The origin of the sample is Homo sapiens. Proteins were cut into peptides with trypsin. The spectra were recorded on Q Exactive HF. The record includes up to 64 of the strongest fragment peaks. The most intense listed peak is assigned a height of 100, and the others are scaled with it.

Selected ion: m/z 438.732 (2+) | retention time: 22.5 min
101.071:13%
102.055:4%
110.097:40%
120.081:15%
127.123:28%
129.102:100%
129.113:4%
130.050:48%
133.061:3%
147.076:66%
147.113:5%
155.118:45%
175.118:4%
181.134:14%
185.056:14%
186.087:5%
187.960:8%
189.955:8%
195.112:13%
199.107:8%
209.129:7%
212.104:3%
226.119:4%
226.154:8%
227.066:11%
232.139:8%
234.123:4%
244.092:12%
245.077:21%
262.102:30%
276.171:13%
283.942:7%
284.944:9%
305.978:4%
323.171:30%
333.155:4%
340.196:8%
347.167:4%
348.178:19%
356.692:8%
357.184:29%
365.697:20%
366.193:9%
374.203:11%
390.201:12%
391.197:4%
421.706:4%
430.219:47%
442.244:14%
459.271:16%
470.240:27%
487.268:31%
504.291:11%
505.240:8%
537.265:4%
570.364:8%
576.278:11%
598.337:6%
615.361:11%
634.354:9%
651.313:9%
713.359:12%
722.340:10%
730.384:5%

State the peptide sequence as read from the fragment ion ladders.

For precursor m/z 438.732 and charge 2+: neutral mass 875.449 Da.

y ions in order from the C-terminus, measured from water plus a proton (19.018):
y1 147.076: +128.058 = Q
y2 262.102: +115.026 = D
y3 390.201: +128.099 = K
y4 537.265: +147.064 = F
y5 651.313: +114.048 = N
y6 722.340: +71.027 = A
Mass difference, last y ion to MH+: 154.12 = K with the terminal +26.02

With a proton (1.007) as the starting point, the b ladder from the N-terminus reads:
b1 155.118: +154.111 = K with the terminal +26.02
b2 226.154: +71.036 = A
b3 340.196: +114.042 = N
b4 487.268: +147.072 = F
b5 615.361: +128.093 = K
b6 730.384: +115.023 = D
How far from the last b ion to MH+ minus water? 128.06 = Q

Peptide match (+26)-KANFKDQ; calc. mass 875.450 Da.

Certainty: 0.90
Fragment assignments:
| m/z | ion |
|---|---|
| 101.071 | imm. Q |
| 120.081 | imm. F |
| 127.123 | a1 |
| 130.050 | y1-NH3 |
| 147.076 | y1 |
| 155.118 | b1 |
| 186.087 | int(AN) |
| 209.129 | b2-NH3 |
| 226.154 | b2 |
| 244.092 | y2-H2O |
| 245.077 | y2-NH3 |
| 262.102 | y2 |
| 276.171 | int(FK) |
| 323.171 | b3-NH3 |
| 333.155 | int(ANF) |
| 340.196 | b3 |
| 356.692 | b6-H2O++ |
| 357.184 | b6-NH3++ |
| 365.697 | b6++ |
| 390.201 | y3 |
| 391.197 | int(FKD) |
| 430.219 | precursor-NH3++ |
| 459.271 | a4 |
| 470.240 | b4-NH3 |
| 487.268 | b4 |
| 505.240 | int(NFKD) |
| 537.265 | y4 |
| 598.337 | b5-NH3 |
| 615.361 | b5 |
| 651.313 | y5 |
| 713.359 | b6-NH3 |
| 722.340 | y6 |
| 730.384 | b6 |